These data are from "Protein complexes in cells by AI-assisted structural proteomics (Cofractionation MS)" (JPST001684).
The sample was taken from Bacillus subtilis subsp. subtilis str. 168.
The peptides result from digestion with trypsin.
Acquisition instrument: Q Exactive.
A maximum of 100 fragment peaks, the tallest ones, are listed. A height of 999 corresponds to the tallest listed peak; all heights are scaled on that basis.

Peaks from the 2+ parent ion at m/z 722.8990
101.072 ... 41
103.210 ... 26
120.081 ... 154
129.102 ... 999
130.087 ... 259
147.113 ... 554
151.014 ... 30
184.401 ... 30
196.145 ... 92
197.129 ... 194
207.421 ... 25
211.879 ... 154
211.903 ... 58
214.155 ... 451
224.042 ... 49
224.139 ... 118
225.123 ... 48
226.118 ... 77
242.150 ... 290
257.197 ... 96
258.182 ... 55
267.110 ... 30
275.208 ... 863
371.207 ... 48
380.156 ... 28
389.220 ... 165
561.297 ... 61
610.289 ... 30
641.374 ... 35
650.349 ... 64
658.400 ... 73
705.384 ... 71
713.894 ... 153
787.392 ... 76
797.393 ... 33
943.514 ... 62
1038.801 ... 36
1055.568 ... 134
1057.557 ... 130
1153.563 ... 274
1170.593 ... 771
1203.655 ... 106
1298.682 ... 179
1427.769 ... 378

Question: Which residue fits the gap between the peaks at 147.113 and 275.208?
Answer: Between the peaks lies a gap of 128.095, matching lysine (K), for which the residue mass is 128.095.

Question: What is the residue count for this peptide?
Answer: The peptide is 12 residues long.

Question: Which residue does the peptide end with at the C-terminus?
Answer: The residue is lysine (K).

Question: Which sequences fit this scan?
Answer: QLFIRPEGNDKK 0.99

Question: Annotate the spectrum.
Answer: 101.072 (a1), 120.081 (Imm-F), 129.102 (y1-H2O), 130.087 (y1-NH3), 147.113 (y1), 214.155 (a2), 224.139 (b2-H2O), 225.123 (b2-NH3), 242.150 (b2), 257.197 (y2-H2O), 258.182 (y2-NH3), 275.208 (y2), 371.207 (b3-H2O), 389.220 (b3), 561.297 (y5), 641.374 (b5-NH3), 650.349 (y11-NH3++), 658.400 (b5), 713.894 (precursor-H2O++), 787.392 (y7), 943.514 (y8), 1055.568 (b9), 1153.563 (b10-NH3), 1170.593 (b10), 1203.655 (y10), 1298.682 (b11)

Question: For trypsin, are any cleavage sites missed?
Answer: The sequence shows 1: after K11.

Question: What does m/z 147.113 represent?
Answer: Identity of m/z 147.113: y1 - the last residue (K), charge 1+.

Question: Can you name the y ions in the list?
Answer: y1, y2, y5, y7, y8 and y10.